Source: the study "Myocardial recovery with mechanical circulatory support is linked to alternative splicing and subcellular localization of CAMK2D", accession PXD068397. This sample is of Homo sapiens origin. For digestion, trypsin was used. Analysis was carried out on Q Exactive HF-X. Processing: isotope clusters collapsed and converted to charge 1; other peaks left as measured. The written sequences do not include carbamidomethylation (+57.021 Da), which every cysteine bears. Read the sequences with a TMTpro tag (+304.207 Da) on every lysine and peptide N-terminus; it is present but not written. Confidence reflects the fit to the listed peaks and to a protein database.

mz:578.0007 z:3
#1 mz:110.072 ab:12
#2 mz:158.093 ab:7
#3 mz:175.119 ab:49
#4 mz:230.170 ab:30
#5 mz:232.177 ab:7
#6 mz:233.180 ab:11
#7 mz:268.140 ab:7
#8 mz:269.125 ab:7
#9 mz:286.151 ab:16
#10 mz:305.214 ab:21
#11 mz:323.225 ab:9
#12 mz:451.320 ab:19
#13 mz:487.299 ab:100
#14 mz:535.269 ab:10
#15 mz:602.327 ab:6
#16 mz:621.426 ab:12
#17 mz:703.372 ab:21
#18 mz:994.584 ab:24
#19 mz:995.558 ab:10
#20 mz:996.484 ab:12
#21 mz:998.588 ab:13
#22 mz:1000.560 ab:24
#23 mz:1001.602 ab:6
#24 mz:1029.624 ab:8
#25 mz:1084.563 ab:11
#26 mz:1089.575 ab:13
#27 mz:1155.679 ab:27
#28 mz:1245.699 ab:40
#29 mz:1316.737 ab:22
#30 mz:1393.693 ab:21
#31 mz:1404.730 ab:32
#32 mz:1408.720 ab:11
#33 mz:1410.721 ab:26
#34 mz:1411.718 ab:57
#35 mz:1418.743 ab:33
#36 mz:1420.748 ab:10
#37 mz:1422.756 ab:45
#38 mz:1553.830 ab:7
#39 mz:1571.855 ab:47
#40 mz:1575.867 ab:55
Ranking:
- KYETDAIQR | near certain, 99%
Bonds covered: 5 of 8
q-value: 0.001
Neutral mass: 1730.980 Da
Peak labels: 175.119 is y_1; 487.299 is y_4; 602.327 is y_5; 703.372 is y_6; 1029.624 is b_3; 1245.699 is b_5; 1316.737 is b_6; 158.093 is y_1-NH3; 286.151 is y_2-NH3; 305.214 is intact tag